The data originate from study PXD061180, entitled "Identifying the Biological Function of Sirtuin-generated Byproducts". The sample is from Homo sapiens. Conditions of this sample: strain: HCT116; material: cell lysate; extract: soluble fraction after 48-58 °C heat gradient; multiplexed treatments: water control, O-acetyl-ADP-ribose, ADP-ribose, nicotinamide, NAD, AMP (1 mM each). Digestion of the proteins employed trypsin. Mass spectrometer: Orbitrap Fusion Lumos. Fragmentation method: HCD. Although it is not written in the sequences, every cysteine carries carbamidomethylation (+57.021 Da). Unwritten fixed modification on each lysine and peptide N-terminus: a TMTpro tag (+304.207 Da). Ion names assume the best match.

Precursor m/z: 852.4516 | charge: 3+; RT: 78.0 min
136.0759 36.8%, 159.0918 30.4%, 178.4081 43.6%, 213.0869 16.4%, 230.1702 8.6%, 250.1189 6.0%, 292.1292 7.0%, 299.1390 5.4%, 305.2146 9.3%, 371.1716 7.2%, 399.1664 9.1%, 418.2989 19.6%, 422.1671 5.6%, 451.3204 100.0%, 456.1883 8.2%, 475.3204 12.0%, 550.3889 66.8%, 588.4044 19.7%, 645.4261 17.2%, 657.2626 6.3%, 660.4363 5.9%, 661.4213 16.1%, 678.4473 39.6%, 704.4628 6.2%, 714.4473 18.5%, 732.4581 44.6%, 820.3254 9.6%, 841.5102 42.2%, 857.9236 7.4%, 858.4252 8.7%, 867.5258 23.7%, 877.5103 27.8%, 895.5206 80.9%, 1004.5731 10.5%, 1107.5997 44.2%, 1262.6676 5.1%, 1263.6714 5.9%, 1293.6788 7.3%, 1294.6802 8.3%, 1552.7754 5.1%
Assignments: 451.3204 -> y1, 550.3889 -> y2, 678.4473 -> y3, 841.5102 -> y4, 1004.5731 -> y5, 1262.6676 -> y8, 418.2989 -> b1, 475.3204 -> b2, 588.4044 -> b3, 645.4261 -> b4, 732.4581 -> b5, 895.5206 -> b6, 1107.5997 -> b8, 1293.6788 -> b9, 660.4363 -> y3-H2O, 661.4213 -> y3-NH3, 714.4473 -> b5-H2O, 877.5103 -> b6-H2O, 704.4628 -> a5, 867.5258 -> a6, 213.0869 -> internal PD, 292.1292 -> internal YQ, 399.1664 -> internal PDW, 422.1671 -> internal GSNY, 456.1883 -> internal PDWG, 657.2626 -> internal PDWGSN, 136.0759 -> imm Y, 159.0918 -> imm W, 305.2146 -> intact tag, 1263.6714 -> y8 iso1, 1294.6802 -> b9 iso1
Proposed sequence: LGLGSYPDWGSNYYQVK (0.99)
Elemental formula: C107[13C]14H177N23[15N]4O33
Monoisotopic mass: 2554.3353 Da
Mass error: -0.9 ppm
Cleavages seen: 13 of 16
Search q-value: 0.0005
Protein's organism: Homo sapiens
Order taken from the database: P7-D8, G10-N12